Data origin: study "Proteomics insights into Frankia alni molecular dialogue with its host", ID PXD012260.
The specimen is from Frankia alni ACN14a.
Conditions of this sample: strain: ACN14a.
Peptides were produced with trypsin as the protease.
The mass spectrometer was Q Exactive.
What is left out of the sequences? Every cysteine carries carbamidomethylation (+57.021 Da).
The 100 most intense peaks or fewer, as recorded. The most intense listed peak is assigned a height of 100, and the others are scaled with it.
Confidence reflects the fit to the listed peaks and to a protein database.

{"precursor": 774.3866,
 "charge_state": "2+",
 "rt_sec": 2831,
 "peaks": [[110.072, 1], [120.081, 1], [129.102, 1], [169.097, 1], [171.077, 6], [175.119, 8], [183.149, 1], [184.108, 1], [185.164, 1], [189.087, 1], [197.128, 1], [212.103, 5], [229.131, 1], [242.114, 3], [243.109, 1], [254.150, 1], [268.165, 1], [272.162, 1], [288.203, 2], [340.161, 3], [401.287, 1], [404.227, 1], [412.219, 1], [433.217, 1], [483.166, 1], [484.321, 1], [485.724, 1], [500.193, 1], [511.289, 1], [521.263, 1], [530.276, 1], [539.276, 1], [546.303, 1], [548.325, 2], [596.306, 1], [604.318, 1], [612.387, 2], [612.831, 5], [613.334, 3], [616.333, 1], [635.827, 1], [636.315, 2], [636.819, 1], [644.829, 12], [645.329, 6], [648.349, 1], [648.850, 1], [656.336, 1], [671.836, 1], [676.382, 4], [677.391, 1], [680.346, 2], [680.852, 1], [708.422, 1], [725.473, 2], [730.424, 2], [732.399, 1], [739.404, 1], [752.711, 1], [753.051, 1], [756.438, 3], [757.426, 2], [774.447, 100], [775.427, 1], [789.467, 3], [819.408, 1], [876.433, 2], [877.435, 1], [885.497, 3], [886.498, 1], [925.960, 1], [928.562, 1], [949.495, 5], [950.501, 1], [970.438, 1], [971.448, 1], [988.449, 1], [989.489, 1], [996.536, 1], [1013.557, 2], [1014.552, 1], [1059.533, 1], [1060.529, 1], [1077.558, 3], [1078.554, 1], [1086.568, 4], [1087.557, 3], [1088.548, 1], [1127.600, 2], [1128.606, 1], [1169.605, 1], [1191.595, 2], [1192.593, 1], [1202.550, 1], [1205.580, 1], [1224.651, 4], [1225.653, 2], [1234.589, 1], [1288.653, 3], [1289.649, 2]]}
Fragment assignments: 175.12 is y1 | 288.20 is y2 | 401.29 is y3 | 548.33 is y4 | 676.38 is y5 | 789.47 is y6 | 949.50 is y7 | 1077.56 is y8 | 539.28 is y8++ | 1191.60 is y9 | 596.31 is y9++ | 1288.65 is y10 | 644.83 is y10++ | 680.35 is y11++ | 189.09 is b2 | 484.32 is y4-CH4SO | 612.39 is y5-CH4SO | 885.50 is y7-CH4SO | 1013.56 is y8-CH4SO | 1060.53 is y8-NH3 | 1127.60 is y9-CH4SO | 1224.65 is y10-CH4SO | 612.83 is y10-CH4SO++ | 636.32 is y10-NH3++ | 648.35 is y11-CH4SO++ | 671.84 is y11-NH3++ | 171.08 is b2-H2O | 242.11 is b3-H2O | 169.10 is internal AP | 184.11 is internal PN-CO | 212.10 is internal PN | 243.11 is internal NQ | 340.16 is internal PNQ | 500.19 is internal PNQC | 613.33 is y10-CH4SO++ isotope | 636.82 is y10-NH3++ isotope | 645.33 is y10++ isotope | 648.85 is y11-CH4SO++ isotope | 677.39 is y5 isotope | 680.85 is y11++ isotope | 886.50 is y7-CH4SO isotope | 950.50 is y7 isotope | 1014.55 is y8-CH4SO isotope | 1078.55 is y8 isotope | 1128.61 is y9-CH4SO isotope | 1192.59 is y9 isotope | 1225.65 is y10-CH4SO isotope | 1289.65 is y10 isotope
Top candidate: STAPNQCLQM[Oxidation]LLR
Confidence: firm
Modifications: oxidation on M10
Formula: C63H110N20O21S2
Theoretical neutral mass: 1546.7596 Da
Matched intensity: 42%
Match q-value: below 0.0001
From protein: Pyruvate carboxylase (FRAAL0680, Q0RSV0)
Species: Frankia alni
Residues the ladder does not order: S1-T2